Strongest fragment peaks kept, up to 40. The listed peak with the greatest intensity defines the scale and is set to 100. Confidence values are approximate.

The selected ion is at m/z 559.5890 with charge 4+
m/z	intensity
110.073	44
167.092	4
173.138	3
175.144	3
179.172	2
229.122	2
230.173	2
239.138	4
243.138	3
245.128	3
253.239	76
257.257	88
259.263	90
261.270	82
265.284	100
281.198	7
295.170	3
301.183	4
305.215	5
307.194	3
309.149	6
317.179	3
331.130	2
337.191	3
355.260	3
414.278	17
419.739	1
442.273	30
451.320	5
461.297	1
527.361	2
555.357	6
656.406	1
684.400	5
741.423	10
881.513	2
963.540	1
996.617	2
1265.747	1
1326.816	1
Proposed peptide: (tmtpro)-HLEGPATNDLK(tmtpro)K(tmtpro) (99%)
Modified residues: a TMTpro tag on the N-terminus, a TMTpro tag on K11 and a TMTpro tag on K12
Theoretical neutral mass: 2234.3205 Da
Mass error: +2.9 ppm
Matched intensity: 20%
Bond coverage: 7 of 11
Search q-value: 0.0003
Source protein: Peroxidasin (Pxdn, G3HBI1)
Protein's organism: Cricetulus griseus
Observed mass: 2234.327 Da
Interpreted peaks:
110.073	44	imm. H
167.092	4	?
173.138	3	?
175.144	3	?
179.172	2	?
229.122	2	?
230.173	2	?
239.138	4	?
243.138	3	?
245.128	3	?
253.239	76	?
257.257	88	?
259.263	90	?
261.270	82	?
265.284	100	?
281.198	7	?
295.170	3	?
301.183	4	?
305.215	5	tag ion
307.194	3	?
309.149	6	?
317.179	3	?
331.130	2	?
337.191	3	?
355.260	3	?
414.278	17	a1
419.739	1	b5^2+
442.273	30	b1
451.320	5	y1
461.297	1	?
527.361	2	a2
555.357	6	b2
656.406	1	a3
684.400	5	b3
741.423	10	b4
881.513	2	?
963.540	1	?
996.617	2	?
1265.747	1	?
1326.816	1	y6

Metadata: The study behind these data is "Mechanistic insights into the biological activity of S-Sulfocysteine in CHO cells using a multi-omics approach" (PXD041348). The sample comes from Cricetulus griseus. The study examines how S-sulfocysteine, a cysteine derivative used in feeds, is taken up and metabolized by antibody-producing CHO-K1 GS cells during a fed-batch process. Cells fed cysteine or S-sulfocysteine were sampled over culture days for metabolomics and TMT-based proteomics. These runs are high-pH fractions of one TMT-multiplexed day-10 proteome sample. Sample conditions: run type: fraction series; strain: CHO-K1 GS; material: cells; extract: tryptic peptides, high pH reversed-phase fraction; fraction: fraction 3. Proteolysis was carried out with trypsin. Instrument | timsTOF Pro.